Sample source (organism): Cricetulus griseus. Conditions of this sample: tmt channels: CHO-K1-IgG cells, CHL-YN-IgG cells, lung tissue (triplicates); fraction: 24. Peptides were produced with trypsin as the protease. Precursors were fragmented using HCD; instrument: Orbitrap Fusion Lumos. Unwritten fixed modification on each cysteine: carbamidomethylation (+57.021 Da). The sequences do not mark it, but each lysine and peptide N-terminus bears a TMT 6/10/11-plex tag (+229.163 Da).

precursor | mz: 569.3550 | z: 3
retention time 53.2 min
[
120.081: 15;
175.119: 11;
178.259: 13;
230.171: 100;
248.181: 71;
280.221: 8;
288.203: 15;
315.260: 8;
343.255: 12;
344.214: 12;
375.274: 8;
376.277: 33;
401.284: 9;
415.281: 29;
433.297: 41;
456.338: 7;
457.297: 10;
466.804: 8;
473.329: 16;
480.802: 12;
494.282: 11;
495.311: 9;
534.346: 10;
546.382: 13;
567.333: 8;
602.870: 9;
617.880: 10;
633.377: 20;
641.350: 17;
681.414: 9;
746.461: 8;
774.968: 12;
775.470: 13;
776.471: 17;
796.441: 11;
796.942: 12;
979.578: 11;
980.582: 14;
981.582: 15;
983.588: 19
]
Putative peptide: KLEMLGAEK - 90%
Chemical formula: C68[13C]12H139N14[15N]3O20S
Monoisotopic mass: 1705.0417 Da
Mass error: +0.9 ppm
Share of listed intensity explained: 29%
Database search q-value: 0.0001
Order taken from the database: K1-E3, G6-E8
Annotated peaks:
[
120.081: 15 "?";
175.119: 11 "?";
178.259: 13 "?";
230.171: 100 "whole tag";
248.181: 71 "?";
280.221: 8 "?";
288.203: 15 "?";
315.260: 8 "?";
343.255: 12 "?";
344.214: 12 "?";
375.274: 8 "?";
376.277: 33 "y1";
401.284: 9 "?";
415.281: 29 "b3^2";
433.297: 41 "?";
456.338: 7 "?";
457.297: 10 "?";
466.804: 8 "?";
473.329: 16 "?";
480.802: 12 "b4^2";
494.282: 11 "?";
495.311: 9 "?";
534.346: 10 "?";
546.382: 13 "?";
567.333: 8 "?";
602.870: 9 "?";
617.880: 10 "?";
633.377: 20 "y4";
641.350: 17 "?";
681.414: 9 "?";
746.461: 8 "y5";
774.968: 12 "?";
775.470: 13 "?";
776.471: 17 "?";
796.441: 11 "?";
796.942: 12 "?";
979.578: 11 "?";
980.582: 14 "?";
981.582: 15 "?";
983.588: 19 "?"
]